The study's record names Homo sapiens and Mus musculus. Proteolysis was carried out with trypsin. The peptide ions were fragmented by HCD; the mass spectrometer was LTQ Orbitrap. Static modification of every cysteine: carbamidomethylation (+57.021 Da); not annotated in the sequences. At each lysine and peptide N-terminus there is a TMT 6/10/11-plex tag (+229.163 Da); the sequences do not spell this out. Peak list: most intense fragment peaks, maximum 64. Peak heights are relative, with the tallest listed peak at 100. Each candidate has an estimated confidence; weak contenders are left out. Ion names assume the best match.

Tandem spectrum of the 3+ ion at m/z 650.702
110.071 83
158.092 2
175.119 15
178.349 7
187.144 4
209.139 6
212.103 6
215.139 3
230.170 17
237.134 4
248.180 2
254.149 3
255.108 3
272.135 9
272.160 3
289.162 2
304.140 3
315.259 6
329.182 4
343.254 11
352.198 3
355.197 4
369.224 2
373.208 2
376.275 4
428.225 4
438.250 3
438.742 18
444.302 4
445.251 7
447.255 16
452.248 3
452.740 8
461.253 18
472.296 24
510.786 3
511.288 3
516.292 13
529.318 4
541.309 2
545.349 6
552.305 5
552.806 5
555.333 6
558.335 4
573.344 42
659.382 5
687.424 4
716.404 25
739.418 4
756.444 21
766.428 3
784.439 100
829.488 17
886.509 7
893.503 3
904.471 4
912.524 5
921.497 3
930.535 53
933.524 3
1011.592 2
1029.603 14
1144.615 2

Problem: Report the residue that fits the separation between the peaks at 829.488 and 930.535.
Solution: The gap is 101.047, which matches threonine (T), residue mass 101.048.

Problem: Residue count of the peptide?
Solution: Its length is 16 residues.

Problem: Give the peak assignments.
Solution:
ion	m/z
y1	175.12
y2	289.16
y4	445.25
y5	558.34
y6	659.38
y7	716.40
y8	829.49
y9	930.54
y10	1029.60
b1	343.25
b2	472.30
b3	573.34
b5	784.44
b6	921.50
b6(2+)	461.25
b7(2+)	510.79
y1-NH3	158.09
y2-NH3	272.14
y4-NH3	428.23
y5-NH3	541.31
y9-H2O	912.52
y10-H2O	1011.59
b3-H2O	555.33
b5-H2O	766.43
b6-NH3	904.47
b6-H2O(2+)	452.25
b6-NH3(2+)	452.74
b8-H2O(2+)	552.31
a1	315.26
a2	444.30
a3	545.35
a5	756.44
a6	893.50
internal TL-CO	187.14
internal HV-CO	209.14
internal PN	212.10
internal TL	215.14
internal HV	237.13
internal TLG-H2O	254.15
internal TLG	272.16
internal GTIG	329.18
internal TLGT	373.21
immonium H	110.07
intact tag	230.17
b7(2+) M+1	511.29
b8-H2O(2+) M+1	552.81

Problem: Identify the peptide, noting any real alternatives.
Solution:
1. LETPNHVTLGTIGVNR (99%)

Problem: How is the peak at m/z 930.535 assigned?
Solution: m/z 930.535 is identified as y9, representing the last 9 residues (TLGTIGVNR), charge 1+.

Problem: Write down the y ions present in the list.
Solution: y1, y2, y4, y5, y6, y7, y8, y9 and y10.

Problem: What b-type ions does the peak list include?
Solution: b1, b2, b3, b5, b6 and b7.